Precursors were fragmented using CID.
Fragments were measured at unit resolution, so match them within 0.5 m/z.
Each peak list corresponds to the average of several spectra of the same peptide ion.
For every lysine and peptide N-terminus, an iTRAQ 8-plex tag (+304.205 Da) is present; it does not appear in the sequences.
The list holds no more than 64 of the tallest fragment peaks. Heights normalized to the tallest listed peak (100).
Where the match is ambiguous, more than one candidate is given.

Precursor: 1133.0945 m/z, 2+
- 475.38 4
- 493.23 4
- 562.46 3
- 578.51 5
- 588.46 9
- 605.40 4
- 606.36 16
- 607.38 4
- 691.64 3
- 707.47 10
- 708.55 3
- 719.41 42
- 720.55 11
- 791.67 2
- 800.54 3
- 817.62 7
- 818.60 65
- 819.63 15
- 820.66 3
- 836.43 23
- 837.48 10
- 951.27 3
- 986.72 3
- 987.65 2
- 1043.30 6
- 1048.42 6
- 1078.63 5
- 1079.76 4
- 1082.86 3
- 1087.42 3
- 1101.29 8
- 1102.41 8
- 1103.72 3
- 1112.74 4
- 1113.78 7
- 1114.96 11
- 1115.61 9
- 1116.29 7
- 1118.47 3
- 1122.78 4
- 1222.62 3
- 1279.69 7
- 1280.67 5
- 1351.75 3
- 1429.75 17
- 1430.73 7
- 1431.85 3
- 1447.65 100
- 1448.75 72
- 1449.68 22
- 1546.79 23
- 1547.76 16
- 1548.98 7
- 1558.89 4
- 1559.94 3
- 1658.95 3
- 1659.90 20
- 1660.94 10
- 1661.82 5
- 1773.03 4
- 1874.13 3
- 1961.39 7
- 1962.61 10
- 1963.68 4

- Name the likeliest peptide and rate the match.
  STIIVPAGSSPDEGWAAFR
Confidence: high, 99%

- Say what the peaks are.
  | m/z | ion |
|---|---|
| 707.47 | y6 |
| 836.43 | y7 |
| 1048.42 | y9 |
| 1222.62 | y11 |
| 1279.69 | y12 |
| 1447.65 | y14 |
| 1546.79 | y15 |
| 1659.90 | y16 |
| 1773.03 | y17 |
| 493.23 | b2 |
| 606.36 | b3 |
| 719.41 | b4 |
| 818.60 | b5 |
| 986.72 | b7 |
| 1429.75 | b12 |
| 1558.89 | b13 |
| 1118.47 | y10-NH3 |
| 475.38 | b2-H2O |
| 588.46 | b3-H2O |
| 800.54 | b5-H2O |
| 1112.74 | b9-H2O |
| 578.51 | a3 |
| 607.38 | b3 M+1 |
| 708.55 | y6 M+1 |
| 720.55 | b4 M+1 |
| 819.63 | b5 M+1 |
| 837.48 | y7 M+1 |
| 987.65 | b7 M+1 |
| 1280.67 | y12 M+1 |
| 1448.75 | y14 M+1 |
| 1547.76 | y15 M+1 |
| 1559.94 | b13 M+1 |
| 1660.94 | y16 M+1 |

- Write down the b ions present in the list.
  b2, b3, b4, b5, b7, b12 and b13.